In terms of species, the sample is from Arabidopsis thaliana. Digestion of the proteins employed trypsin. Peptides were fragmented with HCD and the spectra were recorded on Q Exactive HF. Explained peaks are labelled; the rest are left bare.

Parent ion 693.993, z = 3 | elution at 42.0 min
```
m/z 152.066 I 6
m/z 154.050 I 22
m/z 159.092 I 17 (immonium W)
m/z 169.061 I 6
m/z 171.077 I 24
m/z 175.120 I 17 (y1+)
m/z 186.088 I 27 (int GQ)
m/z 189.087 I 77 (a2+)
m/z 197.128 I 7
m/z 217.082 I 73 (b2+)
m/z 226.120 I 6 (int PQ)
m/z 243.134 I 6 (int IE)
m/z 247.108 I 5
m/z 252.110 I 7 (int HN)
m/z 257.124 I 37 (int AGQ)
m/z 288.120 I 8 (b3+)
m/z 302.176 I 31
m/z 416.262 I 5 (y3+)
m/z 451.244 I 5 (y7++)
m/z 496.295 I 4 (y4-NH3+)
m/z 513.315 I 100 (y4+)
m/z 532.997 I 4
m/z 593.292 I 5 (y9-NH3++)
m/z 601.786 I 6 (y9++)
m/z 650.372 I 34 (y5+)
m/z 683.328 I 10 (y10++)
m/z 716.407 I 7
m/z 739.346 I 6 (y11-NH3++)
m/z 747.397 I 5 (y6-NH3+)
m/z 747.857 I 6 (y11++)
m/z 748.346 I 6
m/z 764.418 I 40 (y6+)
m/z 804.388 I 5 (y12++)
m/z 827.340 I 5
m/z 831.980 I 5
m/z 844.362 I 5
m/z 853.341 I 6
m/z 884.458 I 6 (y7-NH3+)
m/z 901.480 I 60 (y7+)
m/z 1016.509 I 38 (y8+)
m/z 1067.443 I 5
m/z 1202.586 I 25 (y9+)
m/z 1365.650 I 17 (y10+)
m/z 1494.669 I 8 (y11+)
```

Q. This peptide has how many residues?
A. Length: 17 residues.

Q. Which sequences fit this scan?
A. SEAGQIEYWDHNHPQLR
Probability: 0.99

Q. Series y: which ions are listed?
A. y1, y3, y4, y5, y6, y7, y8, y9, y10, y11 and y12.

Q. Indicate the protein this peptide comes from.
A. 12S seed storage protein CRC (CRC, Q96318), residues 53 to 69; the same sequence is also encoded elsewhere (other genes: 2).